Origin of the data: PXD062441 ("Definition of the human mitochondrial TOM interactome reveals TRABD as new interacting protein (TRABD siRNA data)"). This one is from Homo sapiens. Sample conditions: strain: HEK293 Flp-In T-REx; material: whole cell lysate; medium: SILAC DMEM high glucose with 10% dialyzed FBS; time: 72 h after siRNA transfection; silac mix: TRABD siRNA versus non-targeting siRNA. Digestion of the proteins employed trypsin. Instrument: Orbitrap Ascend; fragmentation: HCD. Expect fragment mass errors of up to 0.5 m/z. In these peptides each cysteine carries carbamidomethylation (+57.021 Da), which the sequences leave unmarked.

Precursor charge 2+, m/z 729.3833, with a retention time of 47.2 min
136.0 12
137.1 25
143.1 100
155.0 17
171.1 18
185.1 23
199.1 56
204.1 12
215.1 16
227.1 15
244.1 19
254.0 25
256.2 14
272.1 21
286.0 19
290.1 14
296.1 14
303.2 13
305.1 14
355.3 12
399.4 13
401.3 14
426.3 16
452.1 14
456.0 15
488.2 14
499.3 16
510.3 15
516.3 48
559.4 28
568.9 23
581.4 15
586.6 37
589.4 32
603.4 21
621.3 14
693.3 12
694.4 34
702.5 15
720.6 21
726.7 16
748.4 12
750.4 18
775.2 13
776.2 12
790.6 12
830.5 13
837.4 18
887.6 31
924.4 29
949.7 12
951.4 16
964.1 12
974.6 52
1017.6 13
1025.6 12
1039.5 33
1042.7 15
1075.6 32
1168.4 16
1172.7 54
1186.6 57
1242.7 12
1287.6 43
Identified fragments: 136.0 [imm Y]; 143.1 [a2]; 171.1 [b2]; 185.1 [y1]; 256.2 [y2]; 286.0 [b3]; 355.3 [a4]; 426.3 [y4]; 586.6 [y11^2]; 589.4 [y5]; 702.5 [y6]; 720.6 [parent-H2O^2]; 830.5 [y7]; 887.6 [y8]; 974.6 [y9]; 1075.6 [y10]; 1172.7 [y11]; 1287.6 [y12]
Matches:
1. AVDPTSGQLYGLAR[Label:13C(6)15N(4)] | 99%
Mods: a heavy SILAC label on R14
Precursor mass error: -2.0 ppm
From protein: Nuclear pore membrane glycoprotein 210 (NUP210, Q8TEM1)
Position in protein: 1259-1272
Precursor neutral mass: 1456.752 Da